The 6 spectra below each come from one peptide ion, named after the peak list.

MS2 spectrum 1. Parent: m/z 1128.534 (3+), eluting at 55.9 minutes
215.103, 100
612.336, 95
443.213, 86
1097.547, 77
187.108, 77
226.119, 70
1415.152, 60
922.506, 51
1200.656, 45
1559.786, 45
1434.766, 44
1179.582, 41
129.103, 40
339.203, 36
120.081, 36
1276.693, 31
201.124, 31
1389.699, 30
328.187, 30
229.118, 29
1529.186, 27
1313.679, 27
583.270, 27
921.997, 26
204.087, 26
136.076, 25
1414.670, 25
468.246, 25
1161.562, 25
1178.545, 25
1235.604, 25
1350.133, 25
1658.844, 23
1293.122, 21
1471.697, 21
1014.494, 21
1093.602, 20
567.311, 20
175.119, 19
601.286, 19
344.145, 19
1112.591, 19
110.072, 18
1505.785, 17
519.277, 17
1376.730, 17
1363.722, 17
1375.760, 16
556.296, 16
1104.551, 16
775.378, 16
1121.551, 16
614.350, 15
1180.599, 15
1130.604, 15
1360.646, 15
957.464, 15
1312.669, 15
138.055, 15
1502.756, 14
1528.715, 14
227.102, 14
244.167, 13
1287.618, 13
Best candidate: DVIDIEDDLDDVIEEVEDSKPDTTAPPSSPK [0.90]
Bonds covered: 11 of 30 | Protein match: Calnexin (CANX, P27824)
Identified fragments:
215.103 b2
612.336 y6
443.213 b4
1097.547 y11
187.108 a2
129.103 y1-H2O
328.187 b3
583.270 PDTTAP internal
1414.670 y26(2+)
1178.545 y22(2+)
1350.133 y25(2+)
344.145 DDL internal
556.296 b5
957.464 y18(2+)
1312.669 y13
1528.715 y28(2+)
244.167 y2

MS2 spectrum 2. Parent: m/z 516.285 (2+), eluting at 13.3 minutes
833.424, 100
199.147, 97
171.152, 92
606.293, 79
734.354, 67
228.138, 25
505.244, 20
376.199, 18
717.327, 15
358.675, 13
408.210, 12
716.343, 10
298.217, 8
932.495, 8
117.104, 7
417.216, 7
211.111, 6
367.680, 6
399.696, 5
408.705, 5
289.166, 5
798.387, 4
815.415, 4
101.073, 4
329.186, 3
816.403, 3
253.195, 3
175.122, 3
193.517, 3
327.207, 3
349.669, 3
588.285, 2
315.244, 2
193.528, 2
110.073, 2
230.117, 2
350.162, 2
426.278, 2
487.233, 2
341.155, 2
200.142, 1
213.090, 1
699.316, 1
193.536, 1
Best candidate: VVVQTESGGR [0.90]
Bonds covered: 8 of 9
Identified fragments:
833.424 y8
199.147 b2
171.152 a2
606.293 y6
734.354 y7
228.138 VQ internal
505.244 y5
376.199 y4
717.327 y7-NH3
358.675 y7-H2O(2+)
408.210 y8-H2O(2+)
716.343 y7-H2O
298.217 b3
932.495 y9
417.216 y8(2+)
367.680 y7(2+)
408.705 y8-NH3(2+)
289.166 y3
815.415 y8-H2O
101.073 imm. Q
329.186 VQT internal
816.403 y8-NH3
175.122 y1
327.207 VVQ internal
588.285 y6-H2O
230.117 QT internal
426.278 b4
487.233 y5-H2O
200.142 VQ-CO internal

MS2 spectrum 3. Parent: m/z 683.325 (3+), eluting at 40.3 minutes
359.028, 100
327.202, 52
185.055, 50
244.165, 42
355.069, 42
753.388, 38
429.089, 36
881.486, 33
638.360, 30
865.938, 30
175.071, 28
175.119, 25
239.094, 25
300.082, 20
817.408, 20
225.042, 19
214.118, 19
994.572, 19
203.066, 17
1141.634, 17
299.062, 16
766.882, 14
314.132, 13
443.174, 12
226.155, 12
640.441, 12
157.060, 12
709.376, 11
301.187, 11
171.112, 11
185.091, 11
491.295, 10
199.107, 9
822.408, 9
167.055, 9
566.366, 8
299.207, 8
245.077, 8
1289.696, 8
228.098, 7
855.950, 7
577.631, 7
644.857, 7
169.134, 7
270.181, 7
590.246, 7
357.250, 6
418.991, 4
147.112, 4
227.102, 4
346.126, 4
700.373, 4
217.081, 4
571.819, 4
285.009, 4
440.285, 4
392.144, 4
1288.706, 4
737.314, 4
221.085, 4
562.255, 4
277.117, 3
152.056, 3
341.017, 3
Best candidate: N[Deamidated]SDPTDEFFLKDFSTKR [0.99]
Bonds covered: 13 of 16 | Protein match: Collagen alpha-3(VI) chain (COL6A3, P12111)
Identified fragments:
185.055 b2-H2O
753.388 y6
881.486 y7
638.360 y5
865.938 y14(2+)
175.071 a2
175.119 y1
300.082 b3-H2O
817.408 y13(2+)
994.572 y8
203.066 b2
1141.634 y9
766.882 y12(2+)
314.132 DPT internal
443.174 PTDE internal
709.376 y11(2+)
491.295 y4
577.631 y14(3+)
644.857 y10(2+)
590.246 PTDEF internal
346.126 TDE internal
700.373 y11-H2O(2+)
392.144 DEF internal
1288.706 y10
737.314 PTDEFF internal

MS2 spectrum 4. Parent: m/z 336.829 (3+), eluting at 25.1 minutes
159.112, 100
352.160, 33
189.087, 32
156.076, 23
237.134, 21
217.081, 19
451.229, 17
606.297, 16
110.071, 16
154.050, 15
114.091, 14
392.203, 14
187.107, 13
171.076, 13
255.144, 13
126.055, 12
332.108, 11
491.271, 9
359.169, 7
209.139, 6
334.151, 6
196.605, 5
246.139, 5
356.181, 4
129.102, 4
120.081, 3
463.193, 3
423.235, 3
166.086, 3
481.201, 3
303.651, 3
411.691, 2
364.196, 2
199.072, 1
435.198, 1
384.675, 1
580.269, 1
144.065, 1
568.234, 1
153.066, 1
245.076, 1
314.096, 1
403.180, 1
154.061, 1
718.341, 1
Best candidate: SVSEDVHVH [0.99]
Bonds covered: 6 of 8 | Protein match: Acyl-coenzyme A thioesterase 8 (ACOT8, O14734)
Identified fragments:
159.112 a2
352.160 DVH internal
189.087 SE-CO internal
156.076 y1
237.134 y2-H2O
217.081 SE internal
451.229 DVHV internal
606.297 y5
110.071 imm. H
392.203 y3
187.107 b2
255.144 y2
332.108 SED internal
491.271 y4
359.169 y6-H2O(2+)
196.605 y3(2+)
246.139 y4(2+)
481.201 EDVH internal
303.651 y5(2+)
411.691 y7(2+)
199.072 SE-H2O internal
245.076 ED internal
314.096 SED-H2O internal
403.180 b4

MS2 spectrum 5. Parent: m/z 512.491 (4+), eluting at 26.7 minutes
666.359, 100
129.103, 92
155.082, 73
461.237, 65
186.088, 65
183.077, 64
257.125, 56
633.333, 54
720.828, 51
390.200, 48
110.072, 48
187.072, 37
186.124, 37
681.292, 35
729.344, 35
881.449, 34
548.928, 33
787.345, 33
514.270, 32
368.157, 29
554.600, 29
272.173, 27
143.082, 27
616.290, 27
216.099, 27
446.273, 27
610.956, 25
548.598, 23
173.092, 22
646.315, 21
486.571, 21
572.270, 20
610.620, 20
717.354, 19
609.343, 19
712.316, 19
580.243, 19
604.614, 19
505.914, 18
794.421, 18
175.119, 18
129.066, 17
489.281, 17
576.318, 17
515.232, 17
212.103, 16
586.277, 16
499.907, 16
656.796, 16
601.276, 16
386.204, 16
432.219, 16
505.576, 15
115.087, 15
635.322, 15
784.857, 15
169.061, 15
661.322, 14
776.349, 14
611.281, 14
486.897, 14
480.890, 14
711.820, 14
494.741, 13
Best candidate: EAGQFGHDIHHTAGQAGKEG [0.99]
Bonds covered: 10 of 19 | Protein match: Suprabasin (SBSN, Q6UWP8)
Identified fragments:
461.237 y5
183.077 b2-H2O
257.125 AGQ internal
720.828 b14-H2O(2+)
390.200 y4
110.072 imm. H
187.072 y2-H2O
729.344 y14(2+)
368.157 b4-H2O
554.600 y16(3+)
616.290 y18(3+)
173.092 a2
646.315 y7
486.571 y14(3+)
572.270 b17(3+)
717.354 y8
505.914 y15(3+) 13C
515.232 b5-H2O
656.796 b12-H2O(2+)
386.204 AGKE internal
505.576 y15(3+)
784.857 b15-H2O(2+)
486.897 b14(3+)

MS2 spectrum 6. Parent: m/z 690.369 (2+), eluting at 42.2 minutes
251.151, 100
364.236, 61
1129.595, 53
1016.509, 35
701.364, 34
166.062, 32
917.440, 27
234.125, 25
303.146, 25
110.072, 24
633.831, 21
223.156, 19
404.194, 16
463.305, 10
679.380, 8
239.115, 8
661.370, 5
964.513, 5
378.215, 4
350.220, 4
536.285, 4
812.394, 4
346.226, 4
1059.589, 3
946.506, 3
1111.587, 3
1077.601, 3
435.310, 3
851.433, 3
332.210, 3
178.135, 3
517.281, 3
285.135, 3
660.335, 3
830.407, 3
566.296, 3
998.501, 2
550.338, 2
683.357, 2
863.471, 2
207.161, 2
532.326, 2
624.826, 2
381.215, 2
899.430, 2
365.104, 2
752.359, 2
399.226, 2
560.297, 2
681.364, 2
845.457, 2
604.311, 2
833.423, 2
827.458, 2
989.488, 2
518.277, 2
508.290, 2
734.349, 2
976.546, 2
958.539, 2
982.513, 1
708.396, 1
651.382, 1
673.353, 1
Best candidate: IHLVSEPSITHF [0.99]
Bonds covered: 10 of 11 | Protein match: DNA repair protein XRCC4 (XRCC4, Q13426)
Identified fragments:
251.151 b2
364.236 b3
1129.595 y10
1016.509 y9
701.364 y6
917.440 y8
303.146 y2
110.072 imm. H
633.831 y11(2+)
223.156 a2
404.194 y3
463.305 b4
679.380 b6
239.115 TH internal
661.370 b6-H2O
350.220 HLV internal
536.285 PSITH internal
812.394 y7-H2O
346.226 b3-H2O
1059.589 b10-H2O
1111.587 y10-H2O
1077.601 b10
435.310 a4
517.281 y4
285.135 y2-H2O
830.407 y7
998.501 y9-H2O
550.338 b5
683.357 y6-H2O
863.471 b8
532.326 b5-H2O
624.826 y11-H2O(2+)
899.430 y8-H2O
399.226 PSIT internal
681.364 prec-H2O(2+)
845.457 b8-H2O
604.311 y5
976.546 b9
958.539 b9-H2O
651.382 a6

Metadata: Organism of origin: Homo sapiens. Ion dissociation was performed by HCD.